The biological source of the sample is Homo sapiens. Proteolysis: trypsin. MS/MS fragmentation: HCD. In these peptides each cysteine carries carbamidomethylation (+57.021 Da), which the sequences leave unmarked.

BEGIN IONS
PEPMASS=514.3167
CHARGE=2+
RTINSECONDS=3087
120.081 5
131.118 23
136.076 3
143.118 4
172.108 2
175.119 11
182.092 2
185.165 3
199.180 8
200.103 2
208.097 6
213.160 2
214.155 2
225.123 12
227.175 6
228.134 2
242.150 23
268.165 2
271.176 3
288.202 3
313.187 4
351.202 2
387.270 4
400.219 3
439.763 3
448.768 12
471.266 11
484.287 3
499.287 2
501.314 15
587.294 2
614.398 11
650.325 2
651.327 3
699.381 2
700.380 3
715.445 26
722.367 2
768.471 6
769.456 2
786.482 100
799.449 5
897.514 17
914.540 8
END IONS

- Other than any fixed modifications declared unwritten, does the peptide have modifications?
  Nope.

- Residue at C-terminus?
  R = arginine.

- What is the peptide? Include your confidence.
  LQATLNVLR
Estimated confidence: almost certain, 99%

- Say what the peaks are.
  {"QA-CO internal": 172.108, "y1": 175.119, "VL-CO internal": 185.165, "QA internal": 200.103, "VL internal": 213.160, "a2": 214.155, "b2-NH3": 225.123, "LN internal": 228.134, "b2": 242.150, "y2-NH3": 271.176, "y2": 288.202, "b3": 313.187, "y3": 387.270, "ATLN internal": 400.219, "y8-H2O 2+": 448.768, "y4-NH3": 484.287, "y4": 501.314, "y5": 614.398, "y6": 715.445, "y7-H2O": 768.471, "y7-NH3": 769.456, "y7": 786.482, "y8-NH3": 897.514, "y8": 914.540}